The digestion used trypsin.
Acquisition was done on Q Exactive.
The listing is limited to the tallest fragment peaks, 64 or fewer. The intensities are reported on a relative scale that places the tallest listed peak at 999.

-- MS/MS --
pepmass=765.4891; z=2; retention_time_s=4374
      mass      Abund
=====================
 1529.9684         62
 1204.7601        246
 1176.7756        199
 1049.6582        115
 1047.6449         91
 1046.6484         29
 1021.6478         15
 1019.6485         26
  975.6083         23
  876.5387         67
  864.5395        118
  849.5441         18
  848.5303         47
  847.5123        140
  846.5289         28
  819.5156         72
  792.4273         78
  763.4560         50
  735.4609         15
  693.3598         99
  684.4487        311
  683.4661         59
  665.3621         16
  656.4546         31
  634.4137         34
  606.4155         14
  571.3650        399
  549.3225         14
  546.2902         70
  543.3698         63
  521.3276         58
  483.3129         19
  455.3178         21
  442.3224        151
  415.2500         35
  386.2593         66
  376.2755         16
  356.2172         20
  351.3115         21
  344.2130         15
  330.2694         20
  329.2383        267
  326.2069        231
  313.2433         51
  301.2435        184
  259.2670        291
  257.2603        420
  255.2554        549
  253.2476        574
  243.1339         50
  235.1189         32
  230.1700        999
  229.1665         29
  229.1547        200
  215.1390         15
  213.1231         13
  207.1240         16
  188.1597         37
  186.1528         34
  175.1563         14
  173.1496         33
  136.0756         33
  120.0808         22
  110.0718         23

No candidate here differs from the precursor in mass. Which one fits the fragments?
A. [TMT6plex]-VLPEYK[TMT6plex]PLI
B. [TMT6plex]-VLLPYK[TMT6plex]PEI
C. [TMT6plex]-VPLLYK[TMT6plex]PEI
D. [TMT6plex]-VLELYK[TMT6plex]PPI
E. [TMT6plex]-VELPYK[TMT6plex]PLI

Pick D, [TMT6plex]-VLELYK[TMT6plex]PPI. b and y ions that find a matching peak: 2 for A, 2 for B, 1 for C, 10 for D and 2 for E.

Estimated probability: 0.99
Annotated peaks: 136.0756: imm(Y); 229.1547: y2; 230.1700: tag ion; 301.2435: a1; 326.2069: y3; 329.2383: b1; 356.2172: internal-LEL; 415.2500: y5-17^2+; 442.3224: b2; 543.3698: a3; 571.3650: b3; 634.4137: internal-LYK[TMT6plex]; 656.4546: a4; 683.4661: y4; 684.4487: b4; 763.4560: internal-ELYK[TMT6plex]; 819.5156: a5; 846.5289: y5; 847.5123: b5; 1176.7756: a6; 1204.7601: b6; 1529.9684: precursor